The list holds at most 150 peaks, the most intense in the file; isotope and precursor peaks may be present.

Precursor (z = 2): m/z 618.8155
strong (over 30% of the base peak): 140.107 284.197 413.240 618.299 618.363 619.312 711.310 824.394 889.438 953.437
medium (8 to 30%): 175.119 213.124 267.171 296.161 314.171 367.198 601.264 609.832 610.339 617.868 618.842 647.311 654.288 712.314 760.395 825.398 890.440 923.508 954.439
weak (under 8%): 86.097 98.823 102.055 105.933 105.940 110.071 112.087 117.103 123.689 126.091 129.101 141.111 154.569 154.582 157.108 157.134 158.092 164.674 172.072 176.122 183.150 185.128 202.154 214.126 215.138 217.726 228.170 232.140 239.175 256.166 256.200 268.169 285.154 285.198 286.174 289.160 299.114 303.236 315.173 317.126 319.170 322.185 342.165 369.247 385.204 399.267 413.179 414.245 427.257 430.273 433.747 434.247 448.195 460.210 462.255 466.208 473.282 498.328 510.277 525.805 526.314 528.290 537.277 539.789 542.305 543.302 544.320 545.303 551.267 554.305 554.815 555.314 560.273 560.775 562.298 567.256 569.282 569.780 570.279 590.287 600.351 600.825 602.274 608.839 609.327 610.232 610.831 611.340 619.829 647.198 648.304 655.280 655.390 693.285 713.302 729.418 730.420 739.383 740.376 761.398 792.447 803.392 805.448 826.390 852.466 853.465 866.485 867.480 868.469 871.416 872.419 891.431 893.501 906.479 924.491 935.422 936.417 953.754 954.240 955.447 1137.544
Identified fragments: 175.119 -> y1, 232.140 -> y2, 319.170 -> y3, 466.208 -> y4, 567.256 -> y5, 654.288 -> y6, 711.310 -> y7, 824.394 -> y8, 953.437 -> y9, 569.282 -> y10^2, 284.197 -> b2, 413.240 -> b3, 157.108 -> y1-18, 158.092 -> y1-17, 448.195 -> y4-18, 590.287 -> y6-64, 647.311 -> y7-64, 760.395 -> y8-64, 889.438 -> y9-64, 935.422 -> y9-18, 560.273 -> y10-18^2, 267.171 -> b2-17, 256.200 -> a2, 286.174 -> int(K[Propionyl]E-28), 296.161 -> int(K[Propionyl]E-18), 314.171 -> int(K[Propionyl]E), 427.257 -> int(K[Propionyl]EI), 86.097 -> immonium L/I, 102.055 -> immonium E, 112.087 -> immonium R-17, 176.122 -> y1 13C, 285.198 -> b2 13C, 315.173 -> int(K[Propionyl]E) 13C, 414.245 -> b3 13C, 560.775 -> y10-18^2 13C, 569.780 -> y10^2 13C, 570.279 -> y10^2 13C2, 712.314 -> y7 13C, 761.398 -> y8-64 13C, 825.398 -> y8 13C, 890.440 -> y9-64 13C, 954.439 -> y9 13C, 955.447 -> y9 13C2
Shortlist:
- VK[Propionyl]EIGSTM[Oxidation]SGR - highly likely
Chemical formula: C50H89N15O19S
Calculated mass: 1235.6180 Da
Bonds covered: 10 of 10
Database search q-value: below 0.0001
From protein: Histone deacetylase complex subunit SAP18 (SAP18, O00422)
Protein's organism: Homo sapiens
Precursor neutral mass: 1235.616 Da

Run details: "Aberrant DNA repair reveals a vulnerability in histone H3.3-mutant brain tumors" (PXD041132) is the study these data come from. The specimen is from Homo sapiens. Recorded for this sample: strain: U2OS; material: cells (histone gel bands from total extract). Proteolytic enzyme: trypsin. Spectra from Q Exactive HF, fragmentation method HCD.